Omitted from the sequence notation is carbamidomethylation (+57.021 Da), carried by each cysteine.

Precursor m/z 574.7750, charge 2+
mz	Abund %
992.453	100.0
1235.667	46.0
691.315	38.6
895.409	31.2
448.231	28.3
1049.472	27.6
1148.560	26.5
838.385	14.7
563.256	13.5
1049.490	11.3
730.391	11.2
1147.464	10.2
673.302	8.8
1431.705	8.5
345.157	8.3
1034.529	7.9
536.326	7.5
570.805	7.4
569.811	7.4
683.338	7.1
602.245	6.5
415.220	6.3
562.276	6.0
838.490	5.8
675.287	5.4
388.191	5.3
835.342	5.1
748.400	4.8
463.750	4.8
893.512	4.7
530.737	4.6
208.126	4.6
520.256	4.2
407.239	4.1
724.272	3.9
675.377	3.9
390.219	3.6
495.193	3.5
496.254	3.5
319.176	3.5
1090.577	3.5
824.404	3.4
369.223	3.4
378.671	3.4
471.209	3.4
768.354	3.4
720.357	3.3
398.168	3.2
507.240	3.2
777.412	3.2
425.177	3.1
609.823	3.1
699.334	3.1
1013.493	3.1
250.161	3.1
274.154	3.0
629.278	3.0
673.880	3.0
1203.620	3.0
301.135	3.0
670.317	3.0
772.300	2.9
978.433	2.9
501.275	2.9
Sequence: VGPGFQDLCR (prob. 0.99)
Molecular formula: C49H77N15O15S; Explained intensity: 42%; From protein: Coiled-coil domain-containing protein 81 (Ccdc81, Q9D5W4); Species: Mus musculus; Neutral mass: 1147.535 Da; Order not fixed by the main ion series: L8-R10
Fragment assignments: {"y3+": 448.231, "y4+": 563.256, "y5-H2O+": 673.302, "y5+": 691.315, "y6+": 838.385, "y7+": 895.409, "y8+": 992.453, "y9+": 1049.490}

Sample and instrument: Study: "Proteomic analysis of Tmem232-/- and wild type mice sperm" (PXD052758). The biological material was derived from Mus musculus. Conditions of this sample: material: sperm from caudal epididymis; time: 8 weeks old; multiplexed genotypes: Tmem232 knockout and wild type. Protease used: trypsin. Instrument | timsTOF Pro. Charge deconvolution was applied to those fragments whose charge was readable.